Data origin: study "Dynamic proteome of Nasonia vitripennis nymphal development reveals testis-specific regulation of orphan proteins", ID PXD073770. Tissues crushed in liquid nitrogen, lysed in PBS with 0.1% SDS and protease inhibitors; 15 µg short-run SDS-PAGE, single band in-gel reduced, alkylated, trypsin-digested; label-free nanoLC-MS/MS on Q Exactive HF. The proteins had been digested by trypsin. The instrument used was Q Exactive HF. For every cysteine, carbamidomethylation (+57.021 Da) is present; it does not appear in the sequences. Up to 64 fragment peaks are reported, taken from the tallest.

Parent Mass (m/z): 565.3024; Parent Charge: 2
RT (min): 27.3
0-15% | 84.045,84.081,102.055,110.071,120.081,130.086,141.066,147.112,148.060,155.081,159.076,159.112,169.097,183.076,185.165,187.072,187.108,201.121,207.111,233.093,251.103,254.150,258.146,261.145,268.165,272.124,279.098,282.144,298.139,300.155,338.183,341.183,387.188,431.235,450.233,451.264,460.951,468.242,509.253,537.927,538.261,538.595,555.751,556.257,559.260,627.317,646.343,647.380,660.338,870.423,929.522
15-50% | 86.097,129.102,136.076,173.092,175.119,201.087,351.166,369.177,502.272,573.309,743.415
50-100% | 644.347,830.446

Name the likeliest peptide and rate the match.
EAVSVAAANAAR [99%]

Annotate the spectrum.
y7 644.347; y9 830.446; b2 201.087; y6 573.309; b4-H2O 369.177; y8 743.415; y1 175.119; y5 502.272; a2 173.092; b3 300.155; y10 929.522; internal VS 187.108; a1 102.055; b2-H2O 183.076; y4 431.235; internal VS-CO 159.112; b3-H2O 282.144; internal VS-H2O 169.097; b5-H2O 468.242; b4 387.188; y7-NH3 627.317; internal AVS 258.146; E-H2O immonium 84.045

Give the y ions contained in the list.
y1, y4, y5, y6, y7, y8, y9 and y10.

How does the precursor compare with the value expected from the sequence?
The theoretical value, m/z 565.3016, yields a relative error of +1.3 ppm.

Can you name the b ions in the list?
b2, b3 and b4.

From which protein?
Enhancer of mRNA-decapping protein 4 (A0A7M7QHE3), residues 799 to 810.